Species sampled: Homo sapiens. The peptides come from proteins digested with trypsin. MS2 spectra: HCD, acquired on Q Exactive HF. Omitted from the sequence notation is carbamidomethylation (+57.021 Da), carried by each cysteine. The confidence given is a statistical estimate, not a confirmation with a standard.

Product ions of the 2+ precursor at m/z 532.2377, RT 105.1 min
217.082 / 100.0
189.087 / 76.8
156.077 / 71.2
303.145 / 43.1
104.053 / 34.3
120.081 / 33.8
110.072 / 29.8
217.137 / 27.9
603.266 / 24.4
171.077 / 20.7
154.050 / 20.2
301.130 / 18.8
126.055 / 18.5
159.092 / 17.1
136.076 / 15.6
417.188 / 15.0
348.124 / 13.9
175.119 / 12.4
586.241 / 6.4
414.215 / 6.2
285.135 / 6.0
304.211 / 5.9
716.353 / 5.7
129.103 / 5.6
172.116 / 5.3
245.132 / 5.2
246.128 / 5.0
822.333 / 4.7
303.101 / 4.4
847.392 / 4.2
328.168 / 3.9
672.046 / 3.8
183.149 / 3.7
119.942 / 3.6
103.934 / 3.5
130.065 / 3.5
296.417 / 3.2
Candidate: SEMIWNFH (99%)
Elemental formula: C49H66N12O13S
Mass error: +1.5 ppm
Share of listed intensity explained: 79%
Bond coverage: 6 of 7
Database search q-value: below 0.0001
Protein's organism: Homo sapiens
Precursor neutral mass: 1062.461 Da
Order taken from the database: S1-E2
Identified fragments: 156.077 y1; 303.145 y2; 417.188 y3; 603.266 y4; 716.353 y5; 847.392 y6; 217.082 b2; 348.124 b3; 285.135 y2-18; 586.241 y4-17; 189.087 a2; 217.137 internal MI-28; 245.132 internal MI; 301.130 internal WN; 414.215 internal IWN; 104.053 Imm-M; 110.072 Imm-H; 120.081 Imm-F; 159.092 Imm-W